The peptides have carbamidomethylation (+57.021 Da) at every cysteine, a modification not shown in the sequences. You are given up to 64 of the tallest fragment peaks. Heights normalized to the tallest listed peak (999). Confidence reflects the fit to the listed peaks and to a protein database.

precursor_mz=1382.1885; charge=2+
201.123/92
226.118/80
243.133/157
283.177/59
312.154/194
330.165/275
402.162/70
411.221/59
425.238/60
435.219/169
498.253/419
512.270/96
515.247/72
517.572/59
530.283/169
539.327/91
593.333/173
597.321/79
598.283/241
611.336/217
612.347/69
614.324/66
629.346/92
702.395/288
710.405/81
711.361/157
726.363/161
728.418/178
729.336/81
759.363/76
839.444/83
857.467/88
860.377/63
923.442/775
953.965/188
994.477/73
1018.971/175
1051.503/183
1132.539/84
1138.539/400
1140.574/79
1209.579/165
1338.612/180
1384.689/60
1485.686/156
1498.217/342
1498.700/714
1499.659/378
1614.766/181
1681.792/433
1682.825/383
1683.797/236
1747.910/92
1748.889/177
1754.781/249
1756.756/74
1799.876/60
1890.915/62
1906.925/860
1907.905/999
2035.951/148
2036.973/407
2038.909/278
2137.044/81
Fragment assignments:
435.219	y(4)
598.283	y(5)
711.361	y(6)
923.442	y(8)
994.477	y(9)
1051.503	y(10)
1138.539	y(11)
1209.579	y(12)
1338.612	y(13)
1485.686	y(14)
1681.792	y(16)
1906.925	y(18)
953.965	y(18)²⁺
2035.951	y(19)
201.123	b(2)
330.165	b(3)
530.283	b(5)
629.346	b(6)
728.418	b(7)
857.467	b(8)
312.154	b(3)-H2O
425.238	b(4)-H2O
512.270	b(5)-H2O
611.336	b(6)-H2O
710.405	b(7)-H2O
839.444	b(8)-H2O
226.118	PQ internal
243.133	LE internal
Likeliest peptide: SLELSVVEPQPVFEASGAPDIYSSNK [99%]
Modified residues: none
Explained intensity: 46%
Bond coverage: 17 of 25
Organism: Homo sapiens
Precursor neutral mass: 2762.362 Da

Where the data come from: Sample source (organism): Homo sapiens. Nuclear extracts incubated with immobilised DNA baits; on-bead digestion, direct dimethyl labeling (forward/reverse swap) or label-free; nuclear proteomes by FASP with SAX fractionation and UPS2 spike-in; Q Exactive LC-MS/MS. Experimental condition: strain: K562; treatment: none (nuclear proteome); extract: nuclear extract, FASP digest; method: label-free, SAX fractionation; fraction: SAX pH 3. The protease used was trypsin. The technique used to fragment the peptides was HCD.